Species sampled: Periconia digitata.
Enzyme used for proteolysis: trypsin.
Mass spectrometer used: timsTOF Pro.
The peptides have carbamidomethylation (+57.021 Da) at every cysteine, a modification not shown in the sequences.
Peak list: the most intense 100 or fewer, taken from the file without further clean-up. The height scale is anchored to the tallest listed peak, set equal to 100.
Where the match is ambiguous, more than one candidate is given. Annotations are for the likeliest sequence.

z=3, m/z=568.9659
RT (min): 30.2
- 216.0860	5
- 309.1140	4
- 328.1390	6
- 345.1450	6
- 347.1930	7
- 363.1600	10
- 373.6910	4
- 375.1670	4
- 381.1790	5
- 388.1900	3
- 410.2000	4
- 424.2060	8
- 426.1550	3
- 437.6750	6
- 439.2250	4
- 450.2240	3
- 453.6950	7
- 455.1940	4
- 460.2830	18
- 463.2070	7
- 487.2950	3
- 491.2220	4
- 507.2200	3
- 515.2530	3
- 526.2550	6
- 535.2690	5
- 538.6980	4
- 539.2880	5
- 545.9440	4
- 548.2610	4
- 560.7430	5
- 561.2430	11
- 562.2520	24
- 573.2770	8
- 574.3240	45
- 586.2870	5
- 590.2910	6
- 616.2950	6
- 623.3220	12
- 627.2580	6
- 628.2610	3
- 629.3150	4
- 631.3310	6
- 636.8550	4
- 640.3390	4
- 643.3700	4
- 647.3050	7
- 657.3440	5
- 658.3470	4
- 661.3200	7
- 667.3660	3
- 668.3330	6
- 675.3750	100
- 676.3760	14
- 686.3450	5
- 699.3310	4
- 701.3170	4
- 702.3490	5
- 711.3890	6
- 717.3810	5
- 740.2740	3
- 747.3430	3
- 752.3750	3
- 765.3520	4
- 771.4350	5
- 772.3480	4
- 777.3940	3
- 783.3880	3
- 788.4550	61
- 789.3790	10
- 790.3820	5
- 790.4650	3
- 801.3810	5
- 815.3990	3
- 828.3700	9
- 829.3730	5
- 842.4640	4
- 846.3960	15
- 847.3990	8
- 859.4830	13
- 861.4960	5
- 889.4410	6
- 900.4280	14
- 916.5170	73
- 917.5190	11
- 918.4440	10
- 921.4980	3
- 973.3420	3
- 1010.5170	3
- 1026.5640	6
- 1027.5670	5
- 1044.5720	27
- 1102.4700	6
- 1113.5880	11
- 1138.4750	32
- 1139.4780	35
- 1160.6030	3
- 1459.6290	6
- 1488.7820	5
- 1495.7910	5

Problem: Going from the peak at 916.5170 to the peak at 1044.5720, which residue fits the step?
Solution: The interval measures 128.0550 and matches glutamine (Q), residue mass 128.0586.

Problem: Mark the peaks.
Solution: [(347.1930, "y3"), (363.1600, "int SQF"), (460.2830, "y4"), (491.2220, "int QSQF"), (562.2520, "b5"), (574.3240, "y5"), (636.8550, "y12-H2O^2"), (661.3200, "b6"), (675.3750, "y6"), (676.3760, "y6 isotope"), (771.4350, "y7-NH3"), (772.3480, "b7-NH3"), (788.4550, "y7"), (789.3790, "b7"), (790.3820, "b7 isotope"), (842.4640, "y8-NH3"), (846.3960, "b8"), (847.3990, "b8 isotope"), (859.4830, "y8"), (900.4280, "b9-NH3"), (916.5170, "y9"), (917.5190, "y9 isotope"), (1026.5640, "y10-H2O"), (1027.5670, "y10-H2O isotope"), (1044.5720, "y10"), (1488.7820, "y14-NH3")]

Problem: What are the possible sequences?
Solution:
* AQSQFVQGAITNLTAR (confident)

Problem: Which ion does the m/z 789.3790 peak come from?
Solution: m/z 789.3790 represents b7, namely the first 7 residues (AQSQFVQ), charge 1+.

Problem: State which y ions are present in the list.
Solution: y3, y4, y5, y6, y7, y8, y9 and y10.

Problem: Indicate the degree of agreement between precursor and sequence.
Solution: The error is -11.5 ppm relative to the theoretical m/z of 568.9724.

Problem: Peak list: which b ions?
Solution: b5, b6, b7 and b8.